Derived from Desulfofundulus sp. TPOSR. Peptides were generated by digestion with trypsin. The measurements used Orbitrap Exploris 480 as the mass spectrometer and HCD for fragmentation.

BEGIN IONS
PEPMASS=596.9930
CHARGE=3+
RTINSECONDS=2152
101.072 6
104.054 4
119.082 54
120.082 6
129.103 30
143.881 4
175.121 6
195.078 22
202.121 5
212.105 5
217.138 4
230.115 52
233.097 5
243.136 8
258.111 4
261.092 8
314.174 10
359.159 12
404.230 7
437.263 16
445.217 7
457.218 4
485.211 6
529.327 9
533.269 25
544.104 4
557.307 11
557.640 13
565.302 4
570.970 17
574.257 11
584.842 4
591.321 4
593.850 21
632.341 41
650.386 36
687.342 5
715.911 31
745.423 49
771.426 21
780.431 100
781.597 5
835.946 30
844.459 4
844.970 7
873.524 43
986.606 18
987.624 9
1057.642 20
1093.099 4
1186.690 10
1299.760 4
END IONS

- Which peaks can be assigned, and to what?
  - 101.07: imm Q
- 104.05: imm M
- 175.12: y1
- 202.12: a2
- 212.11: b2-H2O
- 230.12: b2
- 233.10: int. EM-CO
- 243.14: int. LE
- 258.11: int. QE
- 261.09: int. EM
- 314.17: int. LEA
- 359.16: b3
- 404.23: y3
- 437.26: y7^2
- 445.22: int. MLEA
- 529.33: y9^2
- 533.27: y4
- 584.84: y10-H2O^2
- 591.32: parent-NH3^3
- 593.85: y10^2
- 632.34: y5
- 650.39: y11^2
- 715.91: y12^2
- 745.42: y6
- 771.43: y13-H2O^2
- 780.43: y13^2
- 835.95: y14-NH3^2
- 844.46: y14^2
- 873.52: y7
- 986.61: y8
- 1057.64: y9
- 1186.69: y10
- 1299.76: y11

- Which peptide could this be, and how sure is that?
  TQEMLEAIKLVEQTR (0.99)

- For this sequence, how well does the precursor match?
  The computed m/z is 596.9890; the error is therefore +6.7 ppm.

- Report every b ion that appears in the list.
  b2 and b3.

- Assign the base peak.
  m/z 780.431, ion y13^2, the last 13 residues (EMLEAIKLVEQTR), charge 2+.

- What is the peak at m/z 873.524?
  m/z: 873.524 | Ion: y7 | Description: the last 7 residues (KLVEQTR), charge 1+